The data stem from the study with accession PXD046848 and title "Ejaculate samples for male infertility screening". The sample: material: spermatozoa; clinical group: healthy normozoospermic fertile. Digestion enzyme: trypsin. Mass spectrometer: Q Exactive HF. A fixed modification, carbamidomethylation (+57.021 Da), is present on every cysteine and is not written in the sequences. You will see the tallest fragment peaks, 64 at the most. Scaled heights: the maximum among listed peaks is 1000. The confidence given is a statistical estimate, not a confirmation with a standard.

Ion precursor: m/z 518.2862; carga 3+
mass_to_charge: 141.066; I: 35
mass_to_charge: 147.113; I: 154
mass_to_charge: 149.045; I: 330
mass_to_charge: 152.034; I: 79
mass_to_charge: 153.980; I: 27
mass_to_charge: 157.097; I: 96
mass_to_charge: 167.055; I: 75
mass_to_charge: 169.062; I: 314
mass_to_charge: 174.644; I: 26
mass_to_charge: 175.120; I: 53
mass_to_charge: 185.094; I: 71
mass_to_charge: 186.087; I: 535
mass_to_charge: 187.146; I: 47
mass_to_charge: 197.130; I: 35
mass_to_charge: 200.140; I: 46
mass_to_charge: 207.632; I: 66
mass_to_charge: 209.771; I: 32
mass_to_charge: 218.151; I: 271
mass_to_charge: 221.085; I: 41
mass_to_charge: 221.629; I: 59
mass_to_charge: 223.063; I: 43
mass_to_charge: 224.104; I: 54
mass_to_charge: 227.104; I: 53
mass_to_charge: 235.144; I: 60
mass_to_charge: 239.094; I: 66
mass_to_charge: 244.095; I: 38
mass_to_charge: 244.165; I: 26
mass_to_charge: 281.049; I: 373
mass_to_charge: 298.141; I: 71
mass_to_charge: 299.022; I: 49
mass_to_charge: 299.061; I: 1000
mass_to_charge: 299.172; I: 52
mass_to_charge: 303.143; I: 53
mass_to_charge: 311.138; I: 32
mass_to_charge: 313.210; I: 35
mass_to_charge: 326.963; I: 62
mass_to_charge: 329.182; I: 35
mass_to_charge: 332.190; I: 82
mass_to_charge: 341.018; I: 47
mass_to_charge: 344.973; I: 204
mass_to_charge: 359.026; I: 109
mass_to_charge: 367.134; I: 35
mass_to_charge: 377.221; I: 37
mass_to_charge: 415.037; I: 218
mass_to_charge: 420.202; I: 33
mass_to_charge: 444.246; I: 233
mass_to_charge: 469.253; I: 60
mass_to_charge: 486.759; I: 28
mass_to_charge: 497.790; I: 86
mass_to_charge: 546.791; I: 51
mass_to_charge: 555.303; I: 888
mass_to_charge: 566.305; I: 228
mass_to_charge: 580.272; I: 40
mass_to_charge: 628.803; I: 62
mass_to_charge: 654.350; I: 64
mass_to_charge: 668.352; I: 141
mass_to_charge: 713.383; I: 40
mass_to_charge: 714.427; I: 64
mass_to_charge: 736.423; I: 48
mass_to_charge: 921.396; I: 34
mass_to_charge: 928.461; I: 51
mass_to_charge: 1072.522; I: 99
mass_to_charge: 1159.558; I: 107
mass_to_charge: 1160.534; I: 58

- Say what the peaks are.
  y1 147.113, y2 218.151, y4 444.246, b2 313.210, b3²⁺ 221.629, b6²⁺ 377.221, b8²⁺ 497.790, b9²⁺ 555.303, b11²⁺ 668.352, y2-H2O 200.140, y3-H2O 329.182, b6-NH3 736.423, b9-NH3²⁺ 546.791, int PEA 298.141

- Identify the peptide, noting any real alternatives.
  {"RREPITLQDPEAK": "very high, 99%"}
Probable second peptide in the scan: GQLPSGSSQFPHGQK/3 at m/z 518.93, with b2 186.087, b3 299.172, y3 332.190, y4 469.253, y5 566.305, y8 928.461